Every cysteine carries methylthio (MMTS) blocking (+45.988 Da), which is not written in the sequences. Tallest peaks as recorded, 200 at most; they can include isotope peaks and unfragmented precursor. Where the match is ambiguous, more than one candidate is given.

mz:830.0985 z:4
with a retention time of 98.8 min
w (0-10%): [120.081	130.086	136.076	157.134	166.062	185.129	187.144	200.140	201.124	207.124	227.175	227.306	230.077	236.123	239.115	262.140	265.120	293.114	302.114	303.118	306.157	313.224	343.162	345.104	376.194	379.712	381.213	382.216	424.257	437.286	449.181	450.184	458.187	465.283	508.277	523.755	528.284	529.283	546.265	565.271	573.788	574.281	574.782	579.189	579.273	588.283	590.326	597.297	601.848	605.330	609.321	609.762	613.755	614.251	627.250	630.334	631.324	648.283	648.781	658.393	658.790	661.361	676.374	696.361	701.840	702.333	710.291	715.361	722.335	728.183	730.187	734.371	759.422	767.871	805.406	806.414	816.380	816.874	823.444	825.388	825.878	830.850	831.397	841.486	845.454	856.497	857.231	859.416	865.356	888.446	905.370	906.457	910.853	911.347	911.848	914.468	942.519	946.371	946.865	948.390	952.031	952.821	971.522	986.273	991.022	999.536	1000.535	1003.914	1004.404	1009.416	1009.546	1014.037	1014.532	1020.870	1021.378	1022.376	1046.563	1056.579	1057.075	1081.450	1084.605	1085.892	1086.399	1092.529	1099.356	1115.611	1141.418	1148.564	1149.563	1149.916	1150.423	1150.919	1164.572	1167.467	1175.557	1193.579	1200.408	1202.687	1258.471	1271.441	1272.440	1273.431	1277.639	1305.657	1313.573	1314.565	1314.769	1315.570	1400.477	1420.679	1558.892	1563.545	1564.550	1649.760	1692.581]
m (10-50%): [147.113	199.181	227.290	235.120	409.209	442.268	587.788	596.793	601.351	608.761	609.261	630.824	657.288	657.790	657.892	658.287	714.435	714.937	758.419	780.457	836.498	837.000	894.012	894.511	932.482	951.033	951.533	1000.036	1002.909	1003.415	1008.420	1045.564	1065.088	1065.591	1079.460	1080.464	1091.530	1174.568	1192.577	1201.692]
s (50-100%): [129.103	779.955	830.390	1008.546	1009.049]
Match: LAKEYEATLEECCAKDDPHACYSTVFDK
Reliability: secure
Modifications: only the fixed ones | Theoretical neutral mass: 3316.3565 Da | Intensity explained: 24% | Cleavages seen: 21 of 27 | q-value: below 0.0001 | Protein match: Albumin (ALB, P02769) | Protein positions: 372-399 | Order not shown by the fragments: L1-A2, C13-D17
Identified fragments: 120.081 F immonium, 129.103 y1-H2O, 130.086 y1-NH3, 136.076 Y immonium, 147.113 y1, 157.134 a2, 185.129 b2, 262.140 y2, 313.224 b3, 409.209 y3, 424.257 b4-H2O, 442.268 b4, 508.277 y4, 605.330 b5, 608.761 y10++, 609.261 y10++ 13C, 609.321 y5, 609.762 y10++ 13C2, 648.283 y11-H2O++, 648.781 y11-NH3++, 657.288 y11++, 657.790 y11++ 13C, 658.287 y11++ 13C2, 658.790 y11++ 13C3, 696.361 y6, 734.371 b6, 805.406 b7, 806.414 b7 13C, 859.416 y7, 888.446 b8-H2O, 906.457 b8, 946.371 y16++, 946.865 y16++ 13C, 1002.909 b17++, 1003.415 b17++ 13C, 1003.914 b17++ 13C2, 1008.420 y8, 1009.416 y8 13C, 1020.870 y17++, 1021.378 y17++ 13C, 1079.460 y9, 1080.464 y9 13C, 1141.418 y19-NH3++, 1149.916 y19++, 1150.423 y19++ 13C, 1150.919 y19++ 13C2, 1277.639 b11, 1313.573 y11

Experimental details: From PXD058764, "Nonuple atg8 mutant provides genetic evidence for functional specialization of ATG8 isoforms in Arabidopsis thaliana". Sample: Arabidopsis thaliana. The proteins were cleaved with trypsin. The spectra come from Orbitrap Exploris 480, and fragmentation was by HCD.